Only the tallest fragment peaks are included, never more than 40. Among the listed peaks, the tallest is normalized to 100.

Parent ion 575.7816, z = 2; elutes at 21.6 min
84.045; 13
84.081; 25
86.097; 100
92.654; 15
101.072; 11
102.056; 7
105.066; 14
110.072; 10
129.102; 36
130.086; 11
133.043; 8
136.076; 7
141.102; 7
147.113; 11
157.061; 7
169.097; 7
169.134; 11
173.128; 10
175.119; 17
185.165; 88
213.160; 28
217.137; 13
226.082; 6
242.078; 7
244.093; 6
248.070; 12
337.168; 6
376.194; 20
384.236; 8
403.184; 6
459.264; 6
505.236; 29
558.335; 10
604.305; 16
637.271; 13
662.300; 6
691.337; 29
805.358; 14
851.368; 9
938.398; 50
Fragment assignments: 84.05: imm E-18 | 86.10: imm L/I | 102.06: imm E | 133.04: imm C(cam) | 175.12: y1 | 185.17: a2 | 213.16: b2 | 248.07: int. SC(cam) | 337.17: y7-18^2+ | 376.19: y4 | 505.24: y5 | 604.31: y6 | 691.34: y7 | 851.37: y8 | 938.40: y9
Peptide: VISC(cam)SVEGSGR (confidence 99%)
Modifications: carbamidomethylation on C4; Formula: C45H79N15O18S; Calculated monoisotopic mass: 1149.5448 Da; Error: +3.3 ppm; Share of listed intensity explained: 61%; Cleavages seen: 7 of 10

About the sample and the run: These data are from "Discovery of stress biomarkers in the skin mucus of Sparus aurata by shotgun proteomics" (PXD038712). The sample comes from Sparus aurata. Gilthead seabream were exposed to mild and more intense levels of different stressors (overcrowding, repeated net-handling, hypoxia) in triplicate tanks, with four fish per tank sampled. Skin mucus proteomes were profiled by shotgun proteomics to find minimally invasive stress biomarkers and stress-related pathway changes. The protease used was trypsin. The instrument used was Q Exactive.